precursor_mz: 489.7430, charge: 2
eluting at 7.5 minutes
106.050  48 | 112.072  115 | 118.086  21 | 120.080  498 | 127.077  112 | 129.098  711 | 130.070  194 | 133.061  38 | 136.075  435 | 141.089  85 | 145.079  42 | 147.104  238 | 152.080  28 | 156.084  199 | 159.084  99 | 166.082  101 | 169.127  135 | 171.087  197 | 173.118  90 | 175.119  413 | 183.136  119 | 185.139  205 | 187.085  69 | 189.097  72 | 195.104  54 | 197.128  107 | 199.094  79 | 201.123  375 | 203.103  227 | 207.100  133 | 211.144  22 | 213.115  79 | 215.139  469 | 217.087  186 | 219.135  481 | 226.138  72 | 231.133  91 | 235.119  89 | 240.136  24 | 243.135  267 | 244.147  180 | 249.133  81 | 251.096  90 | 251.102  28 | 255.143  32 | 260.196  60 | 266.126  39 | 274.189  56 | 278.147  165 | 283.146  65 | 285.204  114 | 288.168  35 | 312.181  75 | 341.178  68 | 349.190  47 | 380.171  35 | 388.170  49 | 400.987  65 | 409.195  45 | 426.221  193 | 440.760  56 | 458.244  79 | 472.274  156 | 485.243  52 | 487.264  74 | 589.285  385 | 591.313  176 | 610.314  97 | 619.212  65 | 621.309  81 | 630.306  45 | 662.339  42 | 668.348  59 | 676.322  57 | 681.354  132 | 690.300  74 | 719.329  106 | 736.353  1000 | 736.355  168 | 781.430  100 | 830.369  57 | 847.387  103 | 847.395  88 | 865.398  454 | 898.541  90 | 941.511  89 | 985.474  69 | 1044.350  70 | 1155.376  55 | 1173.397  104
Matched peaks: y1 +R 175.119, y2 +H 312.181, y3 +N 426.221, y4 +Y 589.285, y5 +F 736.353, y6 +E 865.398, b2 +LE 243.135, y3-NH3 409.195, y5-NH3 719.329, y6-H2O 847.387, a2 215.139, imm. F 120.080, imm. Y 136.075
Peptide: LEFYNHR
Chance of being right: 99%
Elemental formula: C45H63N13O12 | Share of listed intensity explained: 35% | Backbone bonds with an ion: 6 of 6 | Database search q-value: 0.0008 | Stretches of unproven order: none

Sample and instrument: Cleaved with trypsin.